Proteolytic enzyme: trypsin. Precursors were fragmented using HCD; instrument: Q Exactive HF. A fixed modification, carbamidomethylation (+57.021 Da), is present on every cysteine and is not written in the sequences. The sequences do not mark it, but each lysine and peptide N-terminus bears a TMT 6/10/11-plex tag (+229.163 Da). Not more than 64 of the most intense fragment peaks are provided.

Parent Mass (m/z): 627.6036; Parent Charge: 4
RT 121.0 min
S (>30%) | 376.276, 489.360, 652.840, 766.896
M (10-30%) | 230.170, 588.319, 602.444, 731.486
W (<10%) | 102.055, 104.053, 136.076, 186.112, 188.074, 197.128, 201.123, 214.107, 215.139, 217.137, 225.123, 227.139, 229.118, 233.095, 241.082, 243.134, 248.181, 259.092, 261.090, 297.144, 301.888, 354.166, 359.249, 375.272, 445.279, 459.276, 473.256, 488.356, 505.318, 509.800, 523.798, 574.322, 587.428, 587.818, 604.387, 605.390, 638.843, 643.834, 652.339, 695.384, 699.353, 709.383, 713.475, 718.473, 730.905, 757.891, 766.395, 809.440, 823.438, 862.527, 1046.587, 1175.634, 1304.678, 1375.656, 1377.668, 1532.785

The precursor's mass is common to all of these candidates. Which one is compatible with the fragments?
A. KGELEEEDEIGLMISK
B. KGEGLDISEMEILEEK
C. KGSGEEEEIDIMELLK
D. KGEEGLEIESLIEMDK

KGSGEEEEIDIMELLK, choice C.

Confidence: 0.99
Fragment matches: 102.055 = imm E | 104.053 = imm M | 201.123 = internal-ID-28 | 215.139 = internal-EI-28 | 225.123 = internal-EI-18 | 229.118 = internal-ID | 230.170 = tag ion | 233.095 = internal-ME-28 | 241.082 = internal-EE-18 | 243.134 = internal-EI | 259.092 = internal-EE | 261.090 = internal-ME | 359.249 = y_1-17 | 376.276 = y_1 | 459.276 = b_5^2 | 489.360 = y_2 | 523.798 = b_6^2 | 587.428 = b_1 | 588.319 = b_7^2 | 602.444 = y_3 | 643.834 = b_8-18^2 | 652.840 = b_8^2 | 709.383 = b_9^2 | 713.475 = b_3-18 | 731.486 = b_3 | 757.891 = b_10-18^2 | 766.896 = b_10^2 | 823.438 = b_11^2 | 862.527 = y_5 | 1046.587 = b_6 | 1175.634 = b_7 | 1304.678 = b_8 | 1532.785 = b_10